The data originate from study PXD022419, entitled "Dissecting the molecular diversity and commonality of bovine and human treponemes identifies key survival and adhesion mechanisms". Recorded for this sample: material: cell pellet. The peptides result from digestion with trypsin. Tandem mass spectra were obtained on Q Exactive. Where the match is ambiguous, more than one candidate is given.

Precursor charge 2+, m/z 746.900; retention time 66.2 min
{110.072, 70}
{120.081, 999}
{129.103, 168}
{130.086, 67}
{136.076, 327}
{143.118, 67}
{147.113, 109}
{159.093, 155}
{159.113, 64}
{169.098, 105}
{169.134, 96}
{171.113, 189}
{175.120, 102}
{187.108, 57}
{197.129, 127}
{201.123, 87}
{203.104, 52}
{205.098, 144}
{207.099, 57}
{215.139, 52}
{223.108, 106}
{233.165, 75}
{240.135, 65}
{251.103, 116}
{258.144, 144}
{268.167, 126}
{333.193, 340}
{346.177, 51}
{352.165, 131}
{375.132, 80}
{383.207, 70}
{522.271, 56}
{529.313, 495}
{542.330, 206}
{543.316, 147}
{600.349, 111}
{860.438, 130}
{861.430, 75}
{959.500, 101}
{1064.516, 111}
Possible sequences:
#1 IGLSYVMEAPVWK [probable, 95%]
Mods: none
Molecular formula: C71H109N15O18S
Calculated monoisotopic mass: 1491.7796 Da
Bond coverage: 7 of 12
Protein: DUF4139 domain-containing protein (HMPREF9195_00629, A0AA87TFT8)
Residues: 210-222
Stretches of unproven order: I1-G2, L3-Y5, M7-E8, P10-V11
What each peak is:
y1: 147.113
y2: 333.193
y4: 529.313
y5: 600.349
y7: 860.438
y8: 959.500
b2: 171.113
y1-H2O: 129.103
y1-NH3: 130.086
a2: 143.118
int GLS-H2O: 240.135
int GLS: 258.144
int APV: 268.167
int PVW: 383.207
immonium Y: 136.076
immonium W: 159.093